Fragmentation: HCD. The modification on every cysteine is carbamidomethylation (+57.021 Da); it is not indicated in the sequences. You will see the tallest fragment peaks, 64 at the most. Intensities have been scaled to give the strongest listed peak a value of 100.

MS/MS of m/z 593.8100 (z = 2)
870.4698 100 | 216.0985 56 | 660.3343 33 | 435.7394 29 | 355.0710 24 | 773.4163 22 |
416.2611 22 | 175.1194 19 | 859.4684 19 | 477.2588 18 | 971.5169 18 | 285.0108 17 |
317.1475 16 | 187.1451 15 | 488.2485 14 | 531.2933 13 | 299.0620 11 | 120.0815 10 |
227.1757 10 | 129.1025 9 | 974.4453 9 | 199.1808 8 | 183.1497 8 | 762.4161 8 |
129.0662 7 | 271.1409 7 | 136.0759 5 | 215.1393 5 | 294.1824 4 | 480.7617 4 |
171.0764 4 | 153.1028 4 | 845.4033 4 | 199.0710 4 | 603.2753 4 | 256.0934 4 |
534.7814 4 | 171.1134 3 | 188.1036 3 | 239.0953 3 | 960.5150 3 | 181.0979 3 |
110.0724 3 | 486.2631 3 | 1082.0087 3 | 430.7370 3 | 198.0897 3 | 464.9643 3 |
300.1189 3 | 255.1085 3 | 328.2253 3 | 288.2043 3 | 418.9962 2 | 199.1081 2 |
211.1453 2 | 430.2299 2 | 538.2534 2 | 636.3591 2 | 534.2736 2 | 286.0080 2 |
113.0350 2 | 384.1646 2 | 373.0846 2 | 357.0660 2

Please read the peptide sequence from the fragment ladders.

The precursor ion (m/z 593.8100, charge 2+) has a neutral mass of 1185.605 Da.

y ladder (C-terminus first), start = water + proton (19.018):
y1 175.1194: +156.1016 = R
y2 288.2043: +113.0849 = L/I
y3 416.2611: +128.0568 = Q
y4 531.2933: +115.0322 = D
y5 660.3343: +129.0410 = E
y6 773.4163: +113.0820 = L/I
y7 870.4698: +97.0535 = P
y8 971.5169: +101.0471 = T
Interval from the last y ion to the full peptide (MH+): 215.10 = maybe N + T, or Q + S; order not shown

In the b series, reading runs from the N-terminus and begins at a proton (1.007):
b2 216.0985: +215.0912 = maybe N + T, or Q + S; order not shown
b3 317.1475: +101.0490 = T

What the steps support is [215.0912 Da]TPLEDQLR; they leave the rest open. I and L are not distinguished.

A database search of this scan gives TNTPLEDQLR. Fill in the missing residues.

215.0912 Da is TN, whose residues add up to 215.091.
The whole peptide comes to 1185.599 Da, against 1185.605 measured.

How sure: 99%
Fragment ions: 870.4698 is y7 | 216.0985 is b2 | 660.3343 is y5 | 435.7394 is y7^2 | 773.4163 is y6 | 416.2611 is y3 | 175.1194 is y1 | 477.2588 is y8-H2O^2 | 971.5169 is y8 | 317.1475 is b3 | 531.2933 is y4 | 183.1497 is PL-CO internal | 199.0710 is b2-NH3 | 171.1134 is TP-CO internal | 188.1036 is a2 | 181.0979 is TP-H2O internal | 486.2631 is y8^2 | 198.0897 is b2-H2O | 300.1189 is b3-NH3 | 288.2043 is y2 | 199.1081 is TP internal | 211.1453 is PL internal | 534.2736 is y9-H2O^2